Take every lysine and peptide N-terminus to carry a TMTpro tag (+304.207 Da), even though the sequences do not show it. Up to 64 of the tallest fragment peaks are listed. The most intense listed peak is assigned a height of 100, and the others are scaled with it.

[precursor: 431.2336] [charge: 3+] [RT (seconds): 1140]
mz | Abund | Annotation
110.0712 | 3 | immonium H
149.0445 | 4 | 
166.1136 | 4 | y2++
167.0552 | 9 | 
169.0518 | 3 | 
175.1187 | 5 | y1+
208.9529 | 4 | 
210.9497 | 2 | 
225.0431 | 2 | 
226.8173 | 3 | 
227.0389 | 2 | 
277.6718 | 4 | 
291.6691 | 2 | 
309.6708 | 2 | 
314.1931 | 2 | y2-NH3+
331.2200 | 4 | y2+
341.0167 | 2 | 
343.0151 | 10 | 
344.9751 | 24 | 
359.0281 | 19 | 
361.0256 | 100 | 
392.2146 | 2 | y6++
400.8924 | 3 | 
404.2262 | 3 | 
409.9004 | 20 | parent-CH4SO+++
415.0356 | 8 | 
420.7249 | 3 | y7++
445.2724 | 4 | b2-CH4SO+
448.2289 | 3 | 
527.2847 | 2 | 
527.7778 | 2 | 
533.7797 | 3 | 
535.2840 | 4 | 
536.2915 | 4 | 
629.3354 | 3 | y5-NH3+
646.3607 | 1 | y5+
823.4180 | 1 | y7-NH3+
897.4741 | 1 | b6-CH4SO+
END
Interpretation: M(ox)GHSIDRR - very likely
Modified residues: oxidation on M1
Molecular formula: C46[13C]7H91N17[15N]2O16S
Calculated monoisotopic mass: 1290.6787 Da
Precursor mass error: +0.2 ppm
Matched intensity: 20%
Protein match: Large ribosomal subunit protein bL9 (rplI, Q6MRP1)
Protein positions: 105-112
Neutral mass: 1290.679 Da

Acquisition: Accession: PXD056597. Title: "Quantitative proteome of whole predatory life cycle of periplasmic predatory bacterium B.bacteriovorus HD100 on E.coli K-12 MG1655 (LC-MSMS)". The sample originates from Bdellovibrio bacteriovorus HD100. Peptides were produced with trypsin as the protease. Instrument | Orbitrap Fusion Lumos.